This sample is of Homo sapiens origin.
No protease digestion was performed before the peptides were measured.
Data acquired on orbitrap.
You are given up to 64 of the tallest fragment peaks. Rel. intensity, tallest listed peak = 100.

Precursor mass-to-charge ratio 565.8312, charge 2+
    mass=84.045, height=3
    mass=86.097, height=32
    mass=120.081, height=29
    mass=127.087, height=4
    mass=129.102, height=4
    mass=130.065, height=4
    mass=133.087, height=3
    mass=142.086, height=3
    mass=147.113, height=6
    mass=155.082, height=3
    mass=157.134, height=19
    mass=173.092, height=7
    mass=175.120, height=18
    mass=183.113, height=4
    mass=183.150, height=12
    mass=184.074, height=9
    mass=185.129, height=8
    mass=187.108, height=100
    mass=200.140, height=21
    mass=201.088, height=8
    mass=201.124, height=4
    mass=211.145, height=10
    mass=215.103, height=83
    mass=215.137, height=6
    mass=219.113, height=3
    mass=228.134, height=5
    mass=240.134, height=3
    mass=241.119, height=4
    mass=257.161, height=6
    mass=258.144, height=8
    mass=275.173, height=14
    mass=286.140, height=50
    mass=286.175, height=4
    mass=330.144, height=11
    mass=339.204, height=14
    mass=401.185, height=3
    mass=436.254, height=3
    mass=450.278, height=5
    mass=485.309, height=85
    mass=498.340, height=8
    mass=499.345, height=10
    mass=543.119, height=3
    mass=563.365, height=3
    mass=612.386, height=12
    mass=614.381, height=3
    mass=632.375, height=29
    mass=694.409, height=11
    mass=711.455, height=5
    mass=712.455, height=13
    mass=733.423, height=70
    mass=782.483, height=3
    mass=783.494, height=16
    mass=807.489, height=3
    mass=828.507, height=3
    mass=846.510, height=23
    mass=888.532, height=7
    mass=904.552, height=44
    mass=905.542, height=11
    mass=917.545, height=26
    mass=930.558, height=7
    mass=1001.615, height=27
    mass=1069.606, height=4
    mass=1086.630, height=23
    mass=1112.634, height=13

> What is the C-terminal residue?
Lysine, symbol K.

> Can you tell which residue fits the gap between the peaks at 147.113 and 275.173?
The gap comes to 128.060. The residue that fits is glutamine (Q), residue mass 128.059.

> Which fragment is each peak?
84.045 is Q-NH3 immonium, 86.097 is L/I immonium, 120.081 is F immonium, 129.102 is y1-H2O, 147.113 is y1, 257.161 is a3, 258.144 is y2-NH3, 275.173 is y2, 286.175 is int AIT, 339.204 is int PIQ, 450.278 is y8-H2O^2, 485.309 is y4, 632.375 is y5, 733.423 is y6, 828.507 is y7-H2O, 846.510 is y7, 917.545 is y8

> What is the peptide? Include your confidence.
NVAITFPIQK (99%)